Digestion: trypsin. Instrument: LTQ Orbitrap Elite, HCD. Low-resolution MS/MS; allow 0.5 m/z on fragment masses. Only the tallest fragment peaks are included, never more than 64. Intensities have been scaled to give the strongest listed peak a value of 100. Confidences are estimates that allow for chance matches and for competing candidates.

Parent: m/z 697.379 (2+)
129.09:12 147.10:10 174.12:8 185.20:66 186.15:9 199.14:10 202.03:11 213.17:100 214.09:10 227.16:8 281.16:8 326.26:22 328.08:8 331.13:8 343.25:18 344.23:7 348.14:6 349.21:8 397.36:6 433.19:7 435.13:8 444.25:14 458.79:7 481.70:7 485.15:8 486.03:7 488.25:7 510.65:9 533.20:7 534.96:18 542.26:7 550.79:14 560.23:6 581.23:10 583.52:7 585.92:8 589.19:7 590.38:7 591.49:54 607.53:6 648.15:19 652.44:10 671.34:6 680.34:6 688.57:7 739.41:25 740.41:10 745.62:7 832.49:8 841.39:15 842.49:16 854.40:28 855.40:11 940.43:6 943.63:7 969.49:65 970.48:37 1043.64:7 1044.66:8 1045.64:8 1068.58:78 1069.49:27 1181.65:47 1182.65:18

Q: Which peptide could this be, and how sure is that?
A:
1. VLIVDDSAFMRK (99%)

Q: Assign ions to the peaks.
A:
147.10  y1
581.23  y4
652.44  y5
739.41  y6
854.40  y7
969.49  y8
485.15  y8 2+
1068.58  y9
534.96  y9 2+
1181.65  y10
591.49  y10 2+
648.15  y11 2+
213.17  b2
326.26  b3
129.09  y1-H2O
185.20  a2
397.36  a4
688.57  prec-H2O 2+
740.41  y6 isotope
855.40  y7 isotope
970.48  y8 isotope
1069.49  y9 isotope
1182.65  y10 isotope

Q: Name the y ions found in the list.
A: y1, y4, y5, y6, y7, y8, y9, y10 and y11.

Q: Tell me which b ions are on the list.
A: b2 and b3.

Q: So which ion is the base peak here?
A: That's b2 at m/z 213.17, in other words the first 2 residues (VL), charge 1+.